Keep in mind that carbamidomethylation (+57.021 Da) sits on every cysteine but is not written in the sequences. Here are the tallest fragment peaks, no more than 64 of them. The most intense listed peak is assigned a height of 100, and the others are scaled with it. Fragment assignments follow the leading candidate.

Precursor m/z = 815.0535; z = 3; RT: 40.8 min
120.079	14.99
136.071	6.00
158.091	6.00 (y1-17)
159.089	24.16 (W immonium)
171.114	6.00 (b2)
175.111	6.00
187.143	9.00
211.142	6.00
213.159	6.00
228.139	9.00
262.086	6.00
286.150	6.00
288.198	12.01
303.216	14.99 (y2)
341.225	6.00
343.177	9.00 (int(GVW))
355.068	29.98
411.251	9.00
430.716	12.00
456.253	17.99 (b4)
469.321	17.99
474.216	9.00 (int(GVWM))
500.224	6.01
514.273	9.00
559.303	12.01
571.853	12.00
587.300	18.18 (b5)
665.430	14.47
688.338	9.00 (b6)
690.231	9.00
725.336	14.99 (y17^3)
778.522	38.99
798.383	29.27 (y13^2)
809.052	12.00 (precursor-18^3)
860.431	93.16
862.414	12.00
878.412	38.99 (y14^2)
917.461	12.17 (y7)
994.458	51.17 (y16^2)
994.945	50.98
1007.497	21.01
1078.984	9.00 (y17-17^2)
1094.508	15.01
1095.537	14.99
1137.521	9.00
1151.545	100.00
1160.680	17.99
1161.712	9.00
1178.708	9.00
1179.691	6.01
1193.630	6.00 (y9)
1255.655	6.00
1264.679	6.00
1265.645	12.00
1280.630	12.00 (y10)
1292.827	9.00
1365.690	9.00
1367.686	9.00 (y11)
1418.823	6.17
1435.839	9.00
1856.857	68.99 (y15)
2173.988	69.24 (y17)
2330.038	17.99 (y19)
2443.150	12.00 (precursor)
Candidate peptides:
1. IGVWMTCPMSSYLEEQIDKR (confidence 99%)
Modified residues: only the fixed ones
Formula: C106H167N27O33S3
Precursor mass error: +0.2 ppm
Explained intensity: 41%
Cleavages seen: 12 of 19
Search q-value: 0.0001
From protein: Hydroxyphenylpyruvate reductase (CEY00_Acc26921, A0A2R6PV11)
Protein's organism: Actinidia chinensis

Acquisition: Source organism: Actinidia chinensis. Conditions of this sample: material: extracellular vesicles from pollen; treatment: germinated pollen; medium: germination medium (10% sucrose, boric acid, calcium nitrate). The sample was digested using trypsin. Instrument | TripleTOF 6600.